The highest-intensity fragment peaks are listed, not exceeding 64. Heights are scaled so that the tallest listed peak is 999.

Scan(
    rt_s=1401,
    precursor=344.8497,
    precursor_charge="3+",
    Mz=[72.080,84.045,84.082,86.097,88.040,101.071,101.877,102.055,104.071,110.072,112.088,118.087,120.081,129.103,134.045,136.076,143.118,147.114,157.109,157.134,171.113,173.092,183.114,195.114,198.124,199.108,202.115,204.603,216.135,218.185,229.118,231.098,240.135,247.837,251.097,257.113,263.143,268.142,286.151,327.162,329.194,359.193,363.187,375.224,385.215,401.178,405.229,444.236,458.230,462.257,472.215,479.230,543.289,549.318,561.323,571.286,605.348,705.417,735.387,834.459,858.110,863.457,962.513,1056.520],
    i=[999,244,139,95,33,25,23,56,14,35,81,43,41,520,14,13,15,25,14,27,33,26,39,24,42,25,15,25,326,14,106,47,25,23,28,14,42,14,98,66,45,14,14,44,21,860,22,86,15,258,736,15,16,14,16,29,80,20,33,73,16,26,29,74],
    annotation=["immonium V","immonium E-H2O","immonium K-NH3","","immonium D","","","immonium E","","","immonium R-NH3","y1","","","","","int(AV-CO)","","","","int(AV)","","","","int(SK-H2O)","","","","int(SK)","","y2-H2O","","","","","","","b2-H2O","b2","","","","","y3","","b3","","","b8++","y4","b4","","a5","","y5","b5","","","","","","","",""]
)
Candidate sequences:
1. REDAVSKEV: 99%
Calculated mass: 1031.5247 Da
Precursor error: +2.4 ppm
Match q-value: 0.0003
Protein's organism: Homo sapiens
Residues the ladder does not order: R1-E2, K7-E8

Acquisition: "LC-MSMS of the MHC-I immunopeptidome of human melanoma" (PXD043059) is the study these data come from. Species: Homo sapiens. The sample: extract: MHC class I immunoprecipitated peptides. No enzymatic digestion preceded the measurement of these peptides. Instrument: orbitrap.